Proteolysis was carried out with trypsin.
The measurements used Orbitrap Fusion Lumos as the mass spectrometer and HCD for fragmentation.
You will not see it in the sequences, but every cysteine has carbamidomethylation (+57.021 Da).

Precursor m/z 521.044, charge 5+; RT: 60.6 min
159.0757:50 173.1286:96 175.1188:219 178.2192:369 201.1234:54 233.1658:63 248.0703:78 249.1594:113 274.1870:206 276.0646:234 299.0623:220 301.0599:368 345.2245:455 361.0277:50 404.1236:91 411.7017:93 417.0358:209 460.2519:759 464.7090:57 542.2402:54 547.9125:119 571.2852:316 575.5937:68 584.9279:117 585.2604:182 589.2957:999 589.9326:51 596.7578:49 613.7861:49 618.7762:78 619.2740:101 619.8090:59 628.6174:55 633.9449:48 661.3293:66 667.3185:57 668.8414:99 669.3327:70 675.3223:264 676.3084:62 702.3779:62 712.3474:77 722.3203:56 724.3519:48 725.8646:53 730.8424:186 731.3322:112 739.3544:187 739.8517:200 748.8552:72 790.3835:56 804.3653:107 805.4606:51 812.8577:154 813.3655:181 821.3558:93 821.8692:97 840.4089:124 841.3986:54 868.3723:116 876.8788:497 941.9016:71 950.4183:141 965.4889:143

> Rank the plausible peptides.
{"DCQLNAHK(gg)DHQYQFLEDAVR": 0.99}

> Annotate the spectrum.
175.1188: y_1; 248.0703: a_2; 274.1870: y_2; 276.0646: b_2; 345.2245: y_3; 404.1236: b_3; 460.2519: y_4; 542.2402: b_12 3+; 571.2852: y_5-H2O; 584.9279: b_13 3+; 585.2604: b_13 3+ iso1; 589.2957: y_5; 633.9449: b_14 3+; 702.3779: y_6; 722.3203: b_11-H2O 2+; 812.8577: b_12 2+; 813.3655: b_12 2+ iso1; 868.3723: b_13-NH3 2+; 876.8788: b_13 2+; 941.9016: b_14-NH3 2+; 950.4183: b_14 2+

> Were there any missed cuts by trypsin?
No missed cleavages.

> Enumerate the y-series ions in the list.
y1, y2, y3, y4, y5 and y6.